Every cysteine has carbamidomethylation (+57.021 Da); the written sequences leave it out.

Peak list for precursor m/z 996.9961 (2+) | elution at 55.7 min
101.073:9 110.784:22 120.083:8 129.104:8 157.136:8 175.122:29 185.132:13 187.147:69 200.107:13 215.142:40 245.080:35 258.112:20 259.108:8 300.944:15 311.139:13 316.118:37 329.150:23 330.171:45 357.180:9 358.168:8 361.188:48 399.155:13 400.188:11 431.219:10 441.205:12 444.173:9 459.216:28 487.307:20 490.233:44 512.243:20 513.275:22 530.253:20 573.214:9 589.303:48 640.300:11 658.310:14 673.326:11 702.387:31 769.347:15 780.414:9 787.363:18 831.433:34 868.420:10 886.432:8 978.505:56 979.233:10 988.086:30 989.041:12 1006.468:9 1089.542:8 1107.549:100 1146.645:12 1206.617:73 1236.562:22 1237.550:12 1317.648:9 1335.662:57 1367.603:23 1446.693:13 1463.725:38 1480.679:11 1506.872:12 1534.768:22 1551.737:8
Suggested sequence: TLDEAQEVEFEIVEGER
ID confidence: 0.90
Other possibilities: none
Calculated monoisotopic mass: 1991.9324 Da | Share of listed intensity explained: 77% | Organism: Brochothrix thermosphacta | Precursor neutral mass: 1991.978 Da | Stretches of unproven order: T1-L2, G15-E16
Assigned peaks: 175.122 y1, 361.188 y3, 490.233 y4, 589.303 y5, 702.387 y6, 831.433 y7, 978.505 y8, 1107.549 y9, 1206.617 y10, 1335.662 y11, 1463.725 y12, 1534.768 y13, 215.142 b2, 330.171 b3, 459.216 b4, 530.253 b5, 658.310 b6, 787.363 b7, 886.432 b8, 1089.542 y9-18, 1317.648 y11-18, 1446.693 y12-17, 441.205 b4-18, 512.243 b5-18, 640.300 b6-18, 769.347 b7-18, 868.420 b8-18, 187.147 a2, 431.219 a4, 200.107 internal AQ, 245.080 internal DE, 258.112 internal QE, 311.139 internal EAQ-18, 316.118 internal DEA, 329.150 internal EAQ, 357.180 internal QEV, 358.168 internal LDE, 101.073 immonium Q, 120.083 immonium F

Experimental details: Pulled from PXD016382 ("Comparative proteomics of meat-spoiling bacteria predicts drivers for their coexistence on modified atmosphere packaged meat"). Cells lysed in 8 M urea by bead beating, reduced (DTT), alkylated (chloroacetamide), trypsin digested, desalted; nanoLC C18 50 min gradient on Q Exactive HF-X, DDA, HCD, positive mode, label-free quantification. Recorded for this sample: material: bacterial cells; medium: meat simulation medium; time: exponential growth phase. Proteins were subjected to digestion with trypsin. The instrument in this experiment was Q Exactive HF-X; ions were fragmented by HCD.